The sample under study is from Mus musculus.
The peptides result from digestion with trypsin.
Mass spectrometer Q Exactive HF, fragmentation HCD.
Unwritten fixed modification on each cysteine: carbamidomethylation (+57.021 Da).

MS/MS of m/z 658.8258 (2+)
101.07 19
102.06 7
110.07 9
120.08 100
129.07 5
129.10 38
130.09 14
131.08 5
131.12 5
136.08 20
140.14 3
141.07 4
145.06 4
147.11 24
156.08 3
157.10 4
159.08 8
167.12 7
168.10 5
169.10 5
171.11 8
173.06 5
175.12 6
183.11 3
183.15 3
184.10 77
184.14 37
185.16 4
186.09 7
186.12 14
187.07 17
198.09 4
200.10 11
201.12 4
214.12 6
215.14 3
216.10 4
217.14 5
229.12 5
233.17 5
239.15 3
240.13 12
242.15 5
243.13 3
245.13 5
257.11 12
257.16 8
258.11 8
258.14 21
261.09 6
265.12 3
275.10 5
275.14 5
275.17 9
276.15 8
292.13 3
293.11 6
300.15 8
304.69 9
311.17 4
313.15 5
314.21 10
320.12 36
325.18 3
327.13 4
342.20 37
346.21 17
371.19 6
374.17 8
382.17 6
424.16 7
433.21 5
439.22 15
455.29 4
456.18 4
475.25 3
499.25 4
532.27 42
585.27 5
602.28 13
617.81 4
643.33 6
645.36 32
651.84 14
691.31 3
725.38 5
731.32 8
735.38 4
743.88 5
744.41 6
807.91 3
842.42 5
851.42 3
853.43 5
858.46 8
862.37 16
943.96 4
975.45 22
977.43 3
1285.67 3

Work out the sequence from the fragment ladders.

Precursor m/z = 658.8258, charge = 2+, neutral mass = 1315.637 Da.

y ladder (C-terminus first), start = water + proton (19.018):
y1 147.11: +128.09 = K
y2 276.15: +129.04 = E
y3 439.22: +163.07 = Y
y4 602.28: +163.06 = Y
y5 731.32: +129.04 = E
y6 862.37: +131.05 = M
y7 975.45: +113.08 = L/I
Last y ion to whole peptide (MH+): 341.19 = a stretch of undetermined residues

b series, read from the N-terminus, starting from a proton (1.007):
b(n) 342.20: +341.19 = a stretch of undetermined residues
b(n) 455.29: +113.09 = L/I

The steps fix [gap 341.19]LMEYYEK, where a mass stands for residues that they leave open. Mass does not tell L from I, so L stands for either.

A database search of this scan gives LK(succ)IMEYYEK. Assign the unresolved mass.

- LK(succ): calculated 341.195, observed 341.19
Total: 1315.637 Da calculated, 1315.637 Da from the precursor.

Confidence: 0.99
Interpreted peaks:
ion	m/z
Imm-E	102.06
y1-H2O	129.10
y1-NH3	130.09
Imm-Y	136.08
y1	147.11
y2-H2O	258.14
y2	276.15
a2	314.21
b2-NH3	325.18
b2	342.20
int IME	374.17
int MEY	424.16
y3	439.22
b3	455.29
int EYY	456.18
y4	602.28
y5	731.32
y6	862.37
y7	975.45